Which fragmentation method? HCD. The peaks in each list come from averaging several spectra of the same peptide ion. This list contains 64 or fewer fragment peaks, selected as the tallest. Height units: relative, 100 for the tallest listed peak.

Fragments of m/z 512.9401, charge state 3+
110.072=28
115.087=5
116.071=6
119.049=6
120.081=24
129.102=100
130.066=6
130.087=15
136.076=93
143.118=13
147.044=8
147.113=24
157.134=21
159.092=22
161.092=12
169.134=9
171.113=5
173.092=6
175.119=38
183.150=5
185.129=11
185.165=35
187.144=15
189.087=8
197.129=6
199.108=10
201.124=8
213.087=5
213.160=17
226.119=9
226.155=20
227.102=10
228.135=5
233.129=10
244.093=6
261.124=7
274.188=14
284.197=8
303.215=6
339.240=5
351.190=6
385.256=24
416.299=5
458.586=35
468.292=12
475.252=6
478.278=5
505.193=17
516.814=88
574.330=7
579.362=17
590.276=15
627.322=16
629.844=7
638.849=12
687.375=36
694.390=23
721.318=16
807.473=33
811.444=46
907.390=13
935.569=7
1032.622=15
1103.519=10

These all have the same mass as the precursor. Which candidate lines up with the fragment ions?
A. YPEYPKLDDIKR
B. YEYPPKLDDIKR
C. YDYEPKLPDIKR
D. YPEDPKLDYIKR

Best fit: D

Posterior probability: 99%
Ion assignments: 136.076 -> immonium Y | 175.119 -> y1 | 233.129 -> a2 | 261.124 -> b2 | 303.215 -> y2 | 339.240 -> internal PKL | 416.299 -> y3 | 458.586 -> y11(3+) | 468.292 -> y7(2+) | 505.193 -> b4 | 516.814 -> y8(2+) | 574.330 -> y9(2+) | 579.362 -> y4 | 629.844 -> y10-18(2+) | 638.849 -> y10(2+) | 687.375 -> y11(2+) | 694.390 -> y5 | 807.473 -> y6 | 935.569 -> y7 | 1032.622 -> y8